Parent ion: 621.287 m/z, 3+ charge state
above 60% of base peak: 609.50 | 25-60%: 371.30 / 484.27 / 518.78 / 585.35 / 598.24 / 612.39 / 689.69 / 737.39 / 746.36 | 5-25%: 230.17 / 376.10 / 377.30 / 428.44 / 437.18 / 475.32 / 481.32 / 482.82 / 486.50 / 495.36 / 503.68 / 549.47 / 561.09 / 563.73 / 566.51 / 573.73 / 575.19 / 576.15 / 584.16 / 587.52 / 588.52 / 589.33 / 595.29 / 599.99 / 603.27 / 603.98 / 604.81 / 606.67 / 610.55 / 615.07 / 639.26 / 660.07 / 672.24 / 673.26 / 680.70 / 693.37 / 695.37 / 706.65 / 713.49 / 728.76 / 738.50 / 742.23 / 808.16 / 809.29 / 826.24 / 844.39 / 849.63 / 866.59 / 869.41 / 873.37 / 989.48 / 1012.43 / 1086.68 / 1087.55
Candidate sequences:
1. QHENWMYC[Carbamidomethyl]QTLPVR	0.99
Calculated monoisotopic mass: 1860.8400 Da | Intensity explained: 39% | Neutral mass: 1860.839 Da
Annotation:
y3	371.30
y4	484.27
y5	585.35
y6	713.49
y7	873.37
y7++	437.18
y8++	518.78
y9++	584.16
b6	826.24
b7	989.48
b7++	495.36
b9++	639.26
b10++	689.69
b11++	746.36
b13++	844.39
b6-H2O	808.16
b6-NH3	809.29
b11-H2O++	737.39
a4	481.32
b5 or y6-H2O	695.37

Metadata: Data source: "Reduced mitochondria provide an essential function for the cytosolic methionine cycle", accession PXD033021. Organism: Paratrimastix pyriformis. Experimental condition: material: cells; tmt channels: differential centrifugation subcellular fractions (LOPIT). The protein sample was treated with trypsin for digestion. Peptides were fragmented with CID and the spectra were recorded on Orbitrap Fusion. MS2 resolution: low (0.5 m/z tolerance).